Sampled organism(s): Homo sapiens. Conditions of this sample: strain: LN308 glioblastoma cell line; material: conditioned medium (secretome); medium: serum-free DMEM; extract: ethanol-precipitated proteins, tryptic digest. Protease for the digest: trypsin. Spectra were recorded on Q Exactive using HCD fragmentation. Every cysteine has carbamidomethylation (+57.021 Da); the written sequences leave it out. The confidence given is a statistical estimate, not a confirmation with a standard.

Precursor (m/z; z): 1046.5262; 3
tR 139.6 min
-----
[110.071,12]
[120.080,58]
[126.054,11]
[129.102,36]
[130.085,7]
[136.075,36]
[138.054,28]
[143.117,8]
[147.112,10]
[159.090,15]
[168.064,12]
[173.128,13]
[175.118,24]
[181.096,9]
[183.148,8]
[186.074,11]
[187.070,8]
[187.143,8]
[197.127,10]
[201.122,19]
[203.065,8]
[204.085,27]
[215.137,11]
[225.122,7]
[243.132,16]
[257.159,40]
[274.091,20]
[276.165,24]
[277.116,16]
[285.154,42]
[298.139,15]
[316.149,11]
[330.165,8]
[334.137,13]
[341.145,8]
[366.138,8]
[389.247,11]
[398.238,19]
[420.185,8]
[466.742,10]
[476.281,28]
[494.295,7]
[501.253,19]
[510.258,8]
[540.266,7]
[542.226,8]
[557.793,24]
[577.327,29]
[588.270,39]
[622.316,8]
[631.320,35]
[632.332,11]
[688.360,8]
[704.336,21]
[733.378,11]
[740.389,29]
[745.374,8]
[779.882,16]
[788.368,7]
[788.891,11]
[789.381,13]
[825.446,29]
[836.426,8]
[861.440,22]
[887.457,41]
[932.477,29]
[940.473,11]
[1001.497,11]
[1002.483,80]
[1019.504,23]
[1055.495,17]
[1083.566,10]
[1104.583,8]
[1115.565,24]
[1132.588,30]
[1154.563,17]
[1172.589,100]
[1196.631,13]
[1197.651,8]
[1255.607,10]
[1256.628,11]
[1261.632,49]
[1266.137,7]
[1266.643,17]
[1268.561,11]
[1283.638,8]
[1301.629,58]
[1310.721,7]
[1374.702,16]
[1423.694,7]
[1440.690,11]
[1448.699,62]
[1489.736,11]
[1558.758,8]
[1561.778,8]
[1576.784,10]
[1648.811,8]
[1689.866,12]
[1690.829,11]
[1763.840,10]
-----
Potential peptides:
#1 RTLSSSTQASLEIDSLFEGIDFYTSITR - near certain
PTMs: none
Chemical formula: C137H217N35O49
Calculated monoisotopic mass: 3136.5564 Da
Precursor mass error: +0.1 ppm
Explained intensity: 65%
Backbone bonds with an ion: 23 of 27
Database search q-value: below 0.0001
Protein: Heat shock 70 kDa protein 1A (HSPA1A, P0DMV8)
Position in protein: 272-299
Organism: Homo sapiens
Precursor neutral mass: 3136.557 Da
Residues the ladder does not order: R1-T2, L3-S6
Peak assignments:
y(1): 175.118
y(2): 276.165
y(3): 389.247
y(4): 476.281
y(5): 577.327
y(6): 740.389
y(7): 887.457
y(8): 1002.483
y(9): 1115.565
y(10): 1172.589
y(11): 1301.629
y(12): 1448.699
y(13): 1561.778
y(14): 1648.811
y(15): 1763.840
y(26) 2+: 1440.690
b(6): 632.332
b(7): 733.378
b(8): 861.440
b(9): 932.477
b(9) 2+: 466.742
b(10): 1019.504
b(10) 2+: 510.258
b(11): 1132.588
b(12): 1261.632
b(12) 2+: 631.320
b(13): 1374.702
b(14): 1489.736
b(14) 2+: 745.374
b(15): 1576.784
b(15) 2+: 788.891
b(16): 1689.866
b(10)-H2O: 1001.497
b(10)-H2O 2+: 501.253
b(11)-H2O 2+: 557.793
b(12)-H2O 2+: 622.316
b(15)-H2O: 1558.758
b(15)-H2O 2+: 779.882
b(16)-H2O 2+: 836.426
LS-CO internal: 173.128
EG internal: 187.070
TL-CO internal: 187.143
TL-H2O internal: 197.127
LS internal: 201.122
DS internal: 203.065
TL internal: 215.137
LE-H2O internal: 225.122
LE internal: 243.132
FE internal: 277.116
IDS-H2O internal: 298.139
IDS internal: 316.149
SLE internal: 330.165
FEG internal: 334.137
immonium F: 120.080
immonium Y: 136.075